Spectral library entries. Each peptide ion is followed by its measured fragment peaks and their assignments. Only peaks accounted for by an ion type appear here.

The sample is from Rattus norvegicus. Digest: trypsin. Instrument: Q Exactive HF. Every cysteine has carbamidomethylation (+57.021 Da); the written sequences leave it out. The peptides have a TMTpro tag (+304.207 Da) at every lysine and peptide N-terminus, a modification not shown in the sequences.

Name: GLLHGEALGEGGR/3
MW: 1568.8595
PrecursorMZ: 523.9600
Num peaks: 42
110.071 100 immonium H
112.087 2 immonium R-NH3
158.092 5 y1-NH3
167.093 2 HG-CO internal
175.119 5 y1
187.071 3 GE internal
195.087 5 HG internal
215.114 1 y2-NH3
251.150 2 LH internal
258.109 3 GEA internal
272.135 3 y3-NH3
289.162 10 y3
305.214 3 whole tag
306.119 2 HGE-H2O internal
324.130 2 HGE internal
395.168 2 HGEA internal
418.205 2 y4
447.325 9 a2
458.199 4 y5-NH3
475.226 16 y5
475.320 43 b2
560.409 10 a3
571.282 1 y6-NH3
588.404 61 b3
642.318 1 y7-NH3
659.347 24 y7
697.468 3 a4
725.463 14 b4
770.378 3 y8-H2O
782.484 13 b5
788.390 14 y8
827.400 2 y9-H2O
828.390 3 y9-NH3
845.410 72 y9
883.531 7 a6
911.526 18 b6
964.459 2 y10-H2O
982.469 27 y10
982.563 9 b7
1095.553 5 y11
1152.669 1 b9
1569.863 6 precursor
How sure: 0.99